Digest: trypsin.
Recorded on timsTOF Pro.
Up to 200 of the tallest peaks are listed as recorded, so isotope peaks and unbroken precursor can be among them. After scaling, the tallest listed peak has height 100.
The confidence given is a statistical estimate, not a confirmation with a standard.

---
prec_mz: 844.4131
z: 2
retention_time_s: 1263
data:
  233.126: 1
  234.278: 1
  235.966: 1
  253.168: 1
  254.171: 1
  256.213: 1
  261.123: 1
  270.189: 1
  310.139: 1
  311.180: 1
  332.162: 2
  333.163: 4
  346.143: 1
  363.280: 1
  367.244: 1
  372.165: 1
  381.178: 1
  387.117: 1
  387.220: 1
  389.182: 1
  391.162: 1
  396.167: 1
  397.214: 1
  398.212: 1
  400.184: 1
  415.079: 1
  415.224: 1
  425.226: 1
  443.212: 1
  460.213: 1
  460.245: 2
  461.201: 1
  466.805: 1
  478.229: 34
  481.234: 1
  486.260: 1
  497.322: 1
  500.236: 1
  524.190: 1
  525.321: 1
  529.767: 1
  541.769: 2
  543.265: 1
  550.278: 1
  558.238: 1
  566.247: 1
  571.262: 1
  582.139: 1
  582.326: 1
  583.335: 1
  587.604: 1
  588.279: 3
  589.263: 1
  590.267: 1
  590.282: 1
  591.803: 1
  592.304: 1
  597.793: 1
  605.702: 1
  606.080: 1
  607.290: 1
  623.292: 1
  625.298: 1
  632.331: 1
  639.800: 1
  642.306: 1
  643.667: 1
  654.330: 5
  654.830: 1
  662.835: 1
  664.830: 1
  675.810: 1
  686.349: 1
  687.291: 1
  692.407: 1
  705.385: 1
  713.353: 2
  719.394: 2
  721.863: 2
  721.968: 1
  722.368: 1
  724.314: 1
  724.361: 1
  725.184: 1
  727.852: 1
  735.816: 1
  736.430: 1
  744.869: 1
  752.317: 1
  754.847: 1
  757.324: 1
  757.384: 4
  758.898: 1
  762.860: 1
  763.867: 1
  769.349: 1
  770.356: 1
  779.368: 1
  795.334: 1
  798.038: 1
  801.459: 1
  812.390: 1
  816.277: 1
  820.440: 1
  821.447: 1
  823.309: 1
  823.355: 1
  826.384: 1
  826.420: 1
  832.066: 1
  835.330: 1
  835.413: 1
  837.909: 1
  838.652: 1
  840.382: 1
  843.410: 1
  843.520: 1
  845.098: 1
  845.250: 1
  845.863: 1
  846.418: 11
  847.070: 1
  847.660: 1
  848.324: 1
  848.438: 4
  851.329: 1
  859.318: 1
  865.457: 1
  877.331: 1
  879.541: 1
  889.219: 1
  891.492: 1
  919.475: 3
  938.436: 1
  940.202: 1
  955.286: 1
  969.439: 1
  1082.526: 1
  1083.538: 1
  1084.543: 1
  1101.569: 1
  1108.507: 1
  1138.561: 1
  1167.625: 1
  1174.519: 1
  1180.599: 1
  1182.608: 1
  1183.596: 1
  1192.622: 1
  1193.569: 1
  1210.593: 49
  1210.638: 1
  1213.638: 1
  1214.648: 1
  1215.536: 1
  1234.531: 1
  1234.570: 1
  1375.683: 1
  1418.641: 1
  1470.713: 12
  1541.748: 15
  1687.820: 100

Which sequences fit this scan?
LRPSAGHEAYQPYAQ 99%

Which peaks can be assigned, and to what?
[(253.17, "b2-NH3"), (261.12, "internal PY"), (270.19, "b2"), (332.16, "internal PYA"), (367.24, "b3"), (381.18, "y3"), (389.18, "internal YQP"), (460.25, "b9²⁺"), (461.20, "y4-NH3"), (478.23, "y4"), (497.32, "a5"), (525.32, "b5"), (541.77, "b10²⁺"), (582.33, "b6"), (589.26, "y5-NH3"), (654.33, "b12²⁺"), (654.83, "b12²⁺ 13C"), (719.39, "b7"), (752.32, "y6-NH3"), (762.86, "b14-NH3²⁺"), (769.35, "y6"), (770.36, "y6 13C"), (779.37, "y14-NH3²⁺"), (820.44, "a8"), (821.45, "a8 13C"), (823.36, "y7-NH3"), (835.41, "p-H2O²⁺"), (840.38, "y7"), (848.44, "b8"), (919.48, "b9"), (969.44, "y8"), (1082.53, "b10"), (1083.54, "b10 13C"), (1084.54, "b10 13C2"), (1182.61, "a11"), (1193.57, "b11-NH3"), (1210.59, "b11"), (1234.53, "y11"), (1418.64, "y13"), (1470.71, "b13"), (1541.75, "b14"), (1687.82, "p")]

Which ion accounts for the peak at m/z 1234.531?
m/z 1234.531 is due to y11, that is, the last 11 residues (AGHEAYQPYAQ), charge 1+.

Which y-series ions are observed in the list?
y3, y4, y6, y7, y8, y11 and y13.

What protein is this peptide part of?
Homogentisate 1,2-dioxygenase (hmgA, B8H072), residues 61 to 75.

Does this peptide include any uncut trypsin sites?
Zero missed sites.